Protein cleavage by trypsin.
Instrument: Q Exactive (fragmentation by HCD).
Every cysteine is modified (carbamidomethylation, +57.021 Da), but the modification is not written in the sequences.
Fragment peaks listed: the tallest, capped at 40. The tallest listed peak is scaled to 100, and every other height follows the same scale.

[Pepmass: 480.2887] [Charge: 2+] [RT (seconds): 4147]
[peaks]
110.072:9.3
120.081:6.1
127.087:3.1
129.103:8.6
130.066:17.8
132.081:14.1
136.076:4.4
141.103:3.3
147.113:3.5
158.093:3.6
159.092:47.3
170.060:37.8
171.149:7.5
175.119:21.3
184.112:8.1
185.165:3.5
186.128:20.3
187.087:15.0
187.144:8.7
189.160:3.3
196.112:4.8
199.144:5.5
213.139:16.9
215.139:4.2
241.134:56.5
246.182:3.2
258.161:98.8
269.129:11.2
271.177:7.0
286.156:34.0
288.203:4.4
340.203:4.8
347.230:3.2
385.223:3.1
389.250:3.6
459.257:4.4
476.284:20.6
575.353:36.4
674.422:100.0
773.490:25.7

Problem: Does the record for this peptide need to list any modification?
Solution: No, none.

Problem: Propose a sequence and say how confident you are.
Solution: WVVVSTLR
Confidence: secure

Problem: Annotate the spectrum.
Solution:
158.09,y(1)-NH3
159.09,imm W
171.15,int. VV-CO
175.12,y(1)
187.14,int. TL-CO
199.14,int. VV
215.14,int. TL
258.16,a(2)
271.18,y(2)-NH3
286.16,b(2)
288.20,y(2)
385.22,b(3)
389.25,y(3)
459.26,y(4)-NH3
476.28,y(4)
575.35,y(5)
674.42,y(6)
773.49,y(7)

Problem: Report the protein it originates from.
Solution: BCAS3 microtubule associated cell migration factor (BCAS3, Q9H6U6), residues 419 to 426.